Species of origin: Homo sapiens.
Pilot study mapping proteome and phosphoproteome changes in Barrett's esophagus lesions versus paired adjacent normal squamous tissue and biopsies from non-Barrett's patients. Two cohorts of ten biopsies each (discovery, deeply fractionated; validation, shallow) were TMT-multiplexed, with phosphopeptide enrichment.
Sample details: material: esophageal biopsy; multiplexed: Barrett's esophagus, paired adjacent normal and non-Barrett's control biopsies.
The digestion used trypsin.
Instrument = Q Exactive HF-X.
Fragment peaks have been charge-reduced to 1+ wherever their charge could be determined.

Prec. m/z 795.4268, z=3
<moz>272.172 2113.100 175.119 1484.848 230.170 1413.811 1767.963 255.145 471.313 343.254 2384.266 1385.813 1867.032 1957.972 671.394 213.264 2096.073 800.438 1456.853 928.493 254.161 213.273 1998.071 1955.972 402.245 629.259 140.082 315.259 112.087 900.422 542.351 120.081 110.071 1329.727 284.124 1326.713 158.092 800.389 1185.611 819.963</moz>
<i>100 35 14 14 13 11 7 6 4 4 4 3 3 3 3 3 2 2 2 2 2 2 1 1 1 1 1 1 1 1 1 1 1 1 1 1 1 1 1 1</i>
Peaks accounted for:
- 175.119: y1 +R
- 272.172: y2 +P
- 900.422: y8
- 343.254: b1 +[TMT6plex]-L
- 471.313: b2 +Q
- 542.351: b3 +A
- 671.394: b4 +E
- 800.438: b5 +E
- 928.493: b6 +Q
- 1413.811: b8 +QK[TMT6plex]
- 1484.848: b9 +A
- 819.963: b11^2+ +PG
- 1767.963: b12 +E
- 1867.032: b13 +V
- 1998.071: b14 +M
- 2113.100: b15 +D
- 158.092: y1-NH3
- 254.161: y2-H2O
- 255.145: y2-NH3
- 2096.073: b15-NH3
- 315.259: a1
- 1385.813: a8
- 1456.853: a9
- 2384.266: prec
- 284.124: internal PGE
- 629.259: internal PGEVMD
- 112.087: R-NH3 immonium
- 230.170: intact tag
Match: [TMT6plex]-LQAEEQQK[TMT6plex]APGEVMDPR - 0.99
Monoisotopic mass: 2383.2571 Da | Mass error: +0.6 ppm | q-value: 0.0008 | From protein: Vang-like protein 1 (VANGL1, Q8TAA9) | Protein positions: 375-391 | Precursor neutral mass: 2383.259 Da | Order not shown by the fragments: Q7-K8, P10-G11